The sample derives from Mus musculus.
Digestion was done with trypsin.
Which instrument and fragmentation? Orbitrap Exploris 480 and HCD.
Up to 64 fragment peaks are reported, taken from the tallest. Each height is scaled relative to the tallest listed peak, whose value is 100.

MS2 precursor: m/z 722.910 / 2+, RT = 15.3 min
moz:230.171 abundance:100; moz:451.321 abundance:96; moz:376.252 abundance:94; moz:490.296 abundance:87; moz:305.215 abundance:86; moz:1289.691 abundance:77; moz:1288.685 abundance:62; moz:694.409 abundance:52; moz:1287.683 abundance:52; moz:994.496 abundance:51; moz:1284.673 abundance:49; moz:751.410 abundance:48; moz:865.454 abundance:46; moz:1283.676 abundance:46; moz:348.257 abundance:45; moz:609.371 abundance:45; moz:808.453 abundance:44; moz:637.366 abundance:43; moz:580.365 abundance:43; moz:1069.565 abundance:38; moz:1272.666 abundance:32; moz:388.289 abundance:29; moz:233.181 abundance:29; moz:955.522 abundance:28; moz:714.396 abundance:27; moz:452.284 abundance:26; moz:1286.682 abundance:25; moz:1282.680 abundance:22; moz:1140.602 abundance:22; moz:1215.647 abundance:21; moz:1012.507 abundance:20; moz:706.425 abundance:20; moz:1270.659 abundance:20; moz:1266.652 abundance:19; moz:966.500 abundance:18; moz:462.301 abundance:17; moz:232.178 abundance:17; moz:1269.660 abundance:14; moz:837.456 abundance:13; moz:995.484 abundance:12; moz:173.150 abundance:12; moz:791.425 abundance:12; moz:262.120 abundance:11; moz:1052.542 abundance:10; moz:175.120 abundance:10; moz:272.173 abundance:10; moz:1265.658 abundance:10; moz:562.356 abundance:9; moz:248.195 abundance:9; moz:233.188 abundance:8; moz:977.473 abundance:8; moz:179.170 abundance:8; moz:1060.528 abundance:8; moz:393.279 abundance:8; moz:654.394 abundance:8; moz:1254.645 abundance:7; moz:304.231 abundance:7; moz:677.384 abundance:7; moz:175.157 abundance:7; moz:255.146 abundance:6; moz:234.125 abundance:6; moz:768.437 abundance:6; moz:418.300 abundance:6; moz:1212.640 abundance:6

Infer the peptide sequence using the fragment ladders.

Charge 2+ and m/z 722.910 put the neutral mass of the precursor at 1443.805 Da.

y series, read from the C-terminus, beginning at water plus a proton (19.018):
y1 451.321: +432.303 = K(+304.21)
y2 580.365: +129.044 = E
y3 694.409: +114.044 = N
y4 808.453: +114.044 = N
y5 955.522: +147.069 = F
y6 1069.565: +114.043 = N
Subtract the last y ion from the whole peptide (MH+): 375.25 = A with the terminal +304.21

b series, reading in from the N-terminus, initial value a proton (1.007):
b1 376.252: +375.245 = A with the terminal +304.21
b2 490.296: +114.044 = N
b3 637.366: +147.070 = F
b4 751.410: +114.044 = N
b5 865.454: +114.044 = N
b6 994.496: +129.042 = E
Difference between MH+ less water and the last b ion: 432.31 = K(+304.21)

matched_peptide = [+304.2071]-ANFNNEK[+304.2071]; calculated_mass = 1443.797 Da.

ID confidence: high, 99%
Matched peaks: int NF-CO 234.125, int NF 262.120, whole tag 305.215, a(1) 348.257, b(1) 376.252, y(1) 451.321, a(2) 462.301, b(2) 490.296, y(2)-H2O 562.356, y(2) 580.365, a(3) 609.371, b(3) 637.366, y(3)-NH3 677.384, y(3) 694.409, prec-NH3++ 714.396, b(4) 751.410, y(4)-NH3 791.425, y(4) 808.453, a(5) 837.456, b(5) 865.454, y(5) 955.522, a(6) 966.500, b(6)-NH3 977.473, b(6) 994.496, y(6)-NH3 1052.542, y(6) 1069.565